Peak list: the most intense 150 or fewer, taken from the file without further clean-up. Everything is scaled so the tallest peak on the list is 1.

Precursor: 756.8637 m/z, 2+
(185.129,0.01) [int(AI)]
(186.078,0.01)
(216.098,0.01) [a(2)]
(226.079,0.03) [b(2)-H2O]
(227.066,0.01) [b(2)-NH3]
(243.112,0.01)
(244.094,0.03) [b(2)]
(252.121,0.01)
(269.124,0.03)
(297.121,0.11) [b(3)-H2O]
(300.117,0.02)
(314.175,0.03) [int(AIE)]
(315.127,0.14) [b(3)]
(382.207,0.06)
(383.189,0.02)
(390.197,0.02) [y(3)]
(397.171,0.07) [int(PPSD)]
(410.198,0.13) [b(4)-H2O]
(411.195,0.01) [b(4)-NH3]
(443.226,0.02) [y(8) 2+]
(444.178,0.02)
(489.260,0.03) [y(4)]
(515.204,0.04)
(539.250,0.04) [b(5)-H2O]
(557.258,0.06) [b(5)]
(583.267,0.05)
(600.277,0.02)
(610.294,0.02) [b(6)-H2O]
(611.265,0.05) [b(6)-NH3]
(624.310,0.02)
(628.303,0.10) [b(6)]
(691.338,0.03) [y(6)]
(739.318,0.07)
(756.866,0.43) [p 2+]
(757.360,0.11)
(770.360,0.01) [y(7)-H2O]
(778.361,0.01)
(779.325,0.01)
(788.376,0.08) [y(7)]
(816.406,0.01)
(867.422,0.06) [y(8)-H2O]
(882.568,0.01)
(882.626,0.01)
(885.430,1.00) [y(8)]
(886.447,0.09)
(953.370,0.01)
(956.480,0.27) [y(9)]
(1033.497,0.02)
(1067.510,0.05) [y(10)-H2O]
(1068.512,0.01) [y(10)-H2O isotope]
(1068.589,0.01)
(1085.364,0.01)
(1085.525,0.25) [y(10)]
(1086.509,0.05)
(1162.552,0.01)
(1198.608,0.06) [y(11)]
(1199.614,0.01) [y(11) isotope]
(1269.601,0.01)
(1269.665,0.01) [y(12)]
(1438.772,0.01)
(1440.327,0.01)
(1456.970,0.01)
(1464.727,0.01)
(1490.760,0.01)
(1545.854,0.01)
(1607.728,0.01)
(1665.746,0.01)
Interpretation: ENAIEAPPSDVQDK (99%)
Modified residues: none | Molecular formula: C63H101N17O26 | Theoretical neutral mass: 1511.7104 Da | Intensity explained: 80% | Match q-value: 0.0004 | Stretches of unproven order: E1-N2, S9-D10, Q12-K14

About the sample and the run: Material from Arabidopsis thaliana was analysed. Experimental condition: material: seedlings, GFP immunoprecipitate; extract: anti-GFP co-immunoprecipitation. The peptides result from digestion with trypsin. Acquisition was done on TripleTOF 5600.